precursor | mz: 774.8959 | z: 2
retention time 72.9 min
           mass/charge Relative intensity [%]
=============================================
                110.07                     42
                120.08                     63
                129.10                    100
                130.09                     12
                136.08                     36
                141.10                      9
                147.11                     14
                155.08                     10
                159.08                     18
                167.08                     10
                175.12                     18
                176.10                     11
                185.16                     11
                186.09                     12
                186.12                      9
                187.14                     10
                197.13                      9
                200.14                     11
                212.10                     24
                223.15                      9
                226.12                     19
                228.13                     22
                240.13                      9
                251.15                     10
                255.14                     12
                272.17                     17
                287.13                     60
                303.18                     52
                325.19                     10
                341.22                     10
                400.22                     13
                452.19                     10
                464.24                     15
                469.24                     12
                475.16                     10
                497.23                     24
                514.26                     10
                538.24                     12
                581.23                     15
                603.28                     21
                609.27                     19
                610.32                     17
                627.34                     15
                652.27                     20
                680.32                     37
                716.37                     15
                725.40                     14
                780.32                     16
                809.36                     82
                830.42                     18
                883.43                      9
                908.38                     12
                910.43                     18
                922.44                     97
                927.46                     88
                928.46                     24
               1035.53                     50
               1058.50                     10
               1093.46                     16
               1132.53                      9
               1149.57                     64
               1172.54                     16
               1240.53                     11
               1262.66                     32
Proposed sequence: TGQLNLIEAACYPR, 0.99
Molecular formula: C67H109N19O21S | Calculated monoisotopic mass: 1547.7766 Da | Explained intensity: 44% | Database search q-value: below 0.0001 | Protein: HECT domain E3 ubiquitin protein ligase 4 (Hectd4, E9Q2E4) | Location: 3053-3066 | Species: Mus musculus
Assignments:
mz,ion
175.12,y1
272.17,y2
538.24,y4
680.32,y6
809.36,y7
922.44,y8
1035.53,y9
1149.57,y10
1262.66,y11
159.08,b2
287.13,b3
400.22,b4
514.26,b5
627.34,b6
255.14,y2-17
497.23,b5-17
610.32,b6-17
186.09,int. GQ
200.14,int. LN-28
228.13,int. LN
341.22,int. LNL
136.08,immonium Y

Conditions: The biological material was derived from Mus musculus. Recorded for this sample: strain: NRAS-mutated mouse melanoma cells; material: cultured melanoma cells; medium: HAM F-12 with 10% fetal bovine serum; extract: anti-ARAF immunoprecipitation, on-bead tryptic digest. The protein sample was treated with trypsin for digestion. Setup: Q Exactive HF-X, HCD.